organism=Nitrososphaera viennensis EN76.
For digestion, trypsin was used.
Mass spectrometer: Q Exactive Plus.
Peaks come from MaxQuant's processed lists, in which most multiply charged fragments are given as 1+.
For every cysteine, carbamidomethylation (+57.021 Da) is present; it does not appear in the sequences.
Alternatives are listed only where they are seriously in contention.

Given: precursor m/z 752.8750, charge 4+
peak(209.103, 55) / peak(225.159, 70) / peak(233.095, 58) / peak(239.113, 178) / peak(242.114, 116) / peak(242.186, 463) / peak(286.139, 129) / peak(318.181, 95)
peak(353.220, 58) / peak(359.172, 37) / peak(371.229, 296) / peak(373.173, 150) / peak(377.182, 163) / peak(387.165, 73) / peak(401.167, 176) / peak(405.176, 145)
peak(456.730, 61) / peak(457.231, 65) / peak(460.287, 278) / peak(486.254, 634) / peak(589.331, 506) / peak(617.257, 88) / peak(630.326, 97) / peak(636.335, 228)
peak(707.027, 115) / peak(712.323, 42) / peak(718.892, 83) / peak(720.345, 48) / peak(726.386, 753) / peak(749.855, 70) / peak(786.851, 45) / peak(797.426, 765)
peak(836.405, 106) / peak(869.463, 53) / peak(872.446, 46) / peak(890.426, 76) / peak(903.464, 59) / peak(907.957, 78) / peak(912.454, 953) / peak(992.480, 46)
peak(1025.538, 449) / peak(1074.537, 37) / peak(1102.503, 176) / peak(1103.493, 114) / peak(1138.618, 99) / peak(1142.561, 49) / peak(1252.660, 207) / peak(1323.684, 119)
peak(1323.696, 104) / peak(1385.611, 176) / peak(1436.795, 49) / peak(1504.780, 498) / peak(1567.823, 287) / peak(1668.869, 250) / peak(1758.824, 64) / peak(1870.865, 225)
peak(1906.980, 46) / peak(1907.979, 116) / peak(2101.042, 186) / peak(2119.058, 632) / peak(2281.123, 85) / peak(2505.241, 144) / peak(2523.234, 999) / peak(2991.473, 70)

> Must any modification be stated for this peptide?
Nope.

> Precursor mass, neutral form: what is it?
The m/z less the proton mass (1.00728), all multiplied by 4, is 3007.471 Da.

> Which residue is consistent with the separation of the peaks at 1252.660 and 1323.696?
Spacing 71.036 -> alanine (A), residue mass 71.037.

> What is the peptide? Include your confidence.
1. LKEDPGSYPDTHTMLANLLDAHEATIR (confidence 0.99)

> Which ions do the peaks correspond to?
y4 (460.287); y5 (589.331); y6 (726.386); y7 (797.426); y8 (912.454); y8(2+) (456.730); y9 (1025.538); y10 (1138.618); y11 (1252.660); y12 (1323.696); y13 (1436.795); y13(2+) (718.892); y14 (1567.823); y15 (1668.869); y16(2+) (903.464); y17 (1906.980); y17(3+) (636.335); y19 (2119.058); y19(3+) (707.027); y23 (2523.234); b2 (242.186); b3 (371.229); b4 (486.254); b8 (890.426); b10 (1102.503); b14(2+) (786.851); b17 (1870.865); b18(2+) (992.480); y19-H2O (2101.042); y23-H2O (2505.241); b2-NH3 (225.159); b3-H2O (353.220); b13-H2O(2+) (712.323); internal-AH (209.103); internal-TM (233.095); internal-TH (239.113); internal-PGS (242.114); internal-KED (373.173); internal-PGSY (405.176); internal-PGSYPD (617.257); y8(2+) iso1 (457.231)

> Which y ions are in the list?
y4, y5, y6, y7, y8, y9, y10, y11, y12, y13, y14, y15, y16, y17, y19 and y23.

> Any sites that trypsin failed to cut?
1, on the C-terminal side of K2.